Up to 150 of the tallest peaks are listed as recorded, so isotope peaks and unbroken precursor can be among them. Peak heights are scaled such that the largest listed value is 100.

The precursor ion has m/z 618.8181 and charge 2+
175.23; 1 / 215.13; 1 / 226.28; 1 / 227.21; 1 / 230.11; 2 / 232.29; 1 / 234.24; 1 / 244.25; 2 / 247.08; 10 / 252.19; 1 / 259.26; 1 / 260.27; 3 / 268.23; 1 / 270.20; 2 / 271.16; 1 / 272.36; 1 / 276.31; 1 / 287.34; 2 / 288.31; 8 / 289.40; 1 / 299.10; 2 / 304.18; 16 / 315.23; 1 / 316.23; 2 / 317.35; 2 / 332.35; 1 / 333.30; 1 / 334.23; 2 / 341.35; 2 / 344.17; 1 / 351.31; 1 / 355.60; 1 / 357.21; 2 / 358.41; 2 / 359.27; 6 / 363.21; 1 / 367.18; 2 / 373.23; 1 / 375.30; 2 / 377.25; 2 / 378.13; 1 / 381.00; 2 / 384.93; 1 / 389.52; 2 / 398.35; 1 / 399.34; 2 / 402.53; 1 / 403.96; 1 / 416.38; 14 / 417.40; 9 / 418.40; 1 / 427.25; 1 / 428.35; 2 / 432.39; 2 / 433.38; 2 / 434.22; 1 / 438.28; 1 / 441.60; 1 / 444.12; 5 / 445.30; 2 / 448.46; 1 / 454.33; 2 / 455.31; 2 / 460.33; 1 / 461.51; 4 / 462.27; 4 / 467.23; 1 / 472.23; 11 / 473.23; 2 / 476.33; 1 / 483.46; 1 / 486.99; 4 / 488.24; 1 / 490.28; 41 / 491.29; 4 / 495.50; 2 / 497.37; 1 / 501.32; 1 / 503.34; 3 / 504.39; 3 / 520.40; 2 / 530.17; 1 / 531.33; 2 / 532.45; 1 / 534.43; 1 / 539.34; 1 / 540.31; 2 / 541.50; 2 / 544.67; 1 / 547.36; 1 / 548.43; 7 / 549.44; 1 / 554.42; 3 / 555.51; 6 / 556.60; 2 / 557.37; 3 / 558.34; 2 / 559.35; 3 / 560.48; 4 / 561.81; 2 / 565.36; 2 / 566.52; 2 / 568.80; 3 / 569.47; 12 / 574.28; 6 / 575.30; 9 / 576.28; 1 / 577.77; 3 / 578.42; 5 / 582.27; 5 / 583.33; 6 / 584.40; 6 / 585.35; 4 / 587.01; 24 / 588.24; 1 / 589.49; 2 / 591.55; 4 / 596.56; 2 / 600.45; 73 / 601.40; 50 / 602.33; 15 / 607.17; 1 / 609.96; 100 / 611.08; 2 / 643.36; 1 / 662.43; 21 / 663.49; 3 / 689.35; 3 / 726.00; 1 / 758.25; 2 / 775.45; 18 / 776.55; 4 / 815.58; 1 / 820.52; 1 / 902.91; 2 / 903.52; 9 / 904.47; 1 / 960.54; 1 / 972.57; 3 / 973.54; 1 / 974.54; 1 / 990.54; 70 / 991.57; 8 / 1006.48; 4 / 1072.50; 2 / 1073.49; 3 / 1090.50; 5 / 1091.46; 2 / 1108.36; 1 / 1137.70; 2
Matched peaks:
  260.27 y2 +IK
  548.43 y6
  662.43 y7 +N
  775.45 y8 +I
  903.52 y9 +Q
  990.54 y10 +S
  569.47 y11^2 +M[+15.9949]
  247.08 b2 +VM[+15.9949]
  462.27 b4 +SQ
  575.30 b5 +I
  689.35 b6 +N
  1090.50 b11
  972.57 y10-18
  557.37 b5-18
  1072.50 b11-18
  1073.49 b11-17
  609.96 precursor-18^2
  549.44 y6 isotope
  576.28 b5 isotope
  663.49 y7 isotope
  776.55 y8 isotope
  904.47 y9 isotope
  991.57 y10 isotope
  1091.46 b11 isotope
Proposed sequence: VM[+15.9949]SQINSGSGIK (confident)
Modifications: oxidation on M2; Elemental formula: C50H89N15O19S; Calculated mass: 1235.6180 Da; Bond coverage: 8 of 11; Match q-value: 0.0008; Order taken from the database: S7-G10

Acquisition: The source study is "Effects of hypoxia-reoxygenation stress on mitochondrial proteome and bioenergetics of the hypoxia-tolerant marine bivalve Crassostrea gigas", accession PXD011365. Sample: Magallana gigas. Conditions of this sample: material: gill mitochondria. The peptides come from proteins digested with trypsin. Peptide fragmentation: CID. Fragment m/z values are accurate only to about 0.5.